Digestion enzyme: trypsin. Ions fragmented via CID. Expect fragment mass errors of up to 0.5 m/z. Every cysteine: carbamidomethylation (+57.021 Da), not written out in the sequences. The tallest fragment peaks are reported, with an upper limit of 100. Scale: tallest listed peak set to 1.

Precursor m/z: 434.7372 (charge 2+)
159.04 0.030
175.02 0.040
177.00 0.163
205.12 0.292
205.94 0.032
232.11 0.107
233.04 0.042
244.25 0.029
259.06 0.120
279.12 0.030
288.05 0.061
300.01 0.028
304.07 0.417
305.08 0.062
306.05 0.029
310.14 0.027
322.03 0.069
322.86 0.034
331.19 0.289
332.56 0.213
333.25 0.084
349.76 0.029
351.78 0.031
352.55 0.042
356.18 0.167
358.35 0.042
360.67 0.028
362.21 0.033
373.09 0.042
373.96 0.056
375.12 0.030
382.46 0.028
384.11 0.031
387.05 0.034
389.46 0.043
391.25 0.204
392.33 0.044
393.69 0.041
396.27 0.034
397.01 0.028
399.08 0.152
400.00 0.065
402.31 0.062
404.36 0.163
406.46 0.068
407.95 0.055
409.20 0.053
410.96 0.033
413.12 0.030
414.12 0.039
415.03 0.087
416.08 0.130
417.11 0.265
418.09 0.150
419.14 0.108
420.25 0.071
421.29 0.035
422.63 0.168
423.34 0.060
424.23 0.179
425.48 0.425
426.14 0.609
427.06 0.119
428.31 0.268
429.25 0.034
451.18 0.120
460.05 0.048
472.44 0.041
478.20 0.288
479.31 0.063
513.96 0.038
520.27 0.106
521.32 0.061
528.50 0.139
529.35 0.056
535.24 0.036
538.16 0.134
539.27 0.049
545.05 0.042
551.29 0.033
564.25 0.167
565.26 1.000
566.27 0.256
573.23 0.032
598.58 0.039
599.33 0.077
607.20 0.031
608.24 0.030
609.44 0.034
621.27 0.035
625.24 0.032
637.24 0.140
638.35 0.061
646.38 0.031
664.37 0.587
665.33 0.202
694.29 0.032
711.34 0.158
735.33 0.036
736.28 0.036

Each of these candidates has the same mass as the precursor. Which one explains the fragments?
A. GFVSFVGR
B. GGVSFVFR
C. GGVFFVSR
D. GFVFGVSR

Option A: GFVSFVGR. Ion types: b and y; matched: 14 for A, 5 for B, 4 for C and 11 for D.

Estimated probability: 0.99
Matched peaks: 175.02 [y1] | 177.00 [a2] | 205.12 [b2] | 232.11 [y2] | 304.07 [b3] | 331.19 [y3] | 391.25 [b4] | 392.33 [b4+i] | 426.14 [precursor-18(2+)] | 478.20 [y4] | 479.31 [y4+i] | 520.27 [b5-18] | 538.16 [b5] | 539.27 [b5+i] | 565.26 [y5] | 566.27 [y5+i] | 637.24 [b6] | 638.35 [b6+i] | 646.38 [y6-18] | 664.37 [y6] | 665.33 [y6+i] | 694.29 [b7]